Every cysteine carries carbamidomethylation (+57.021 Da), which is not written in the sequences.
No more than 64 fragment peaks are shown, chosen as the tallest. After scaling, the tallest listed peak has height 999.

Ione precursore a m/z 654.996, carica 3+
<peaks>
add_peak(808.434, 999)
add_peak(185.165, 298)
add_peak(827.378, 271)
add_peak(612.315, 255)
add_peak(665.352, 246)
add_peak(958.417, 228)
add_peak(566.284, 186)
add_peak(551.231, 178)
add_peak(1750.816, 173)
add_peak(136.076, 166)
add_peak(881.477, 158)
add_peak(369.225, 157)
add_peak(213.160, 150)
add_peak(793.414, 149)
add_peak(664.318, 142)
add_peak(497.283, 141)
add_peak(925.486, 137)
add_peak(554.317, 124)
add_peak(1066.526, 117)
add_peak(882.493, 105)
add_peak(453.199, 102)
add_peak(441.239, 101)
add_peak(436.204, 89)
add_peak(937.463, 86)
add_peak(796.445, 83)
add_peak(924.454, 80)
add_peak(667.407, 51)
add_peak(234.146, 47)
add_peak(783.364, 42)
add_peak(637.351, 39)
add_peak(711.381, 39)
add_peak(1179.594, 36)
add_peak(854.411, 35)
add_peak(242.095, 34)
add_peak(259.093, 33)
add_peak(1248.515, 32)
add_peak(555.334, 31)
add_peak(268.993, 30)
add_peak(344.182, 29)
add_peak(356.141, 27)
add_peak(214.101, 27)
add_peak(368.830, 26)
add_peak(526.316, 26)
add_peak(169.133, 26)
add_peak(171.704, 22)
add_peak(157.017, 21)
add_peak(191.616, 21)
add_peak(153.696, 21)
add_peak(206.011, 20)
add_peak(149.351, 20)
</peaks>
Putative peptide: VLPPEELVQMYIDSDSK
Confidence in the match: 99%
Also possible: none in contention
Modified residues: none; Share of listed intensity explained: 41%; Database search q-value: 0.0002; Source protein: Nuclear pore complex protein Nup133 (LOC113492995, A0A7E5VE26); Location: 1000-1016; Species: Trichoplusia ni; Measured neutral mass: 1961.966 Da; Residues whose order the peaks leave open: V1-L2, P3-E6, L7-Q9, S14-D15, S16-K17
Assigned peaks: 234.146 y2 | 436.204 y4 | 551.231 y5 | 664.318 y6 | 827.378 y7 | 958.417 y8 | 1750.816 y15 | 213.160 b2 | 665.352 b6 | 185.165 a2 | 637.351 a6 | 453.199 PPEE internal | 566.284 PPEEL internal | 136.076 imm(Y)

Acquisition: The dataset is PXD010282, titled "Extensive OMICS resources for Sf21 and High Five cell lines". The study's record names Spodoptera frugiperda and Trichoplusia ni. Recorded for this sample: strain: High Five; material: cells; extract: tryptic peptides, high pH reversed-phase prefractionated; method: MaxQuant Andromeda peak list, HCD FTMS. The peptides result from digestion with trypsin. Multiply charged fragments may be listed at their singly charged m/z, since the data were charge-deconvoluted.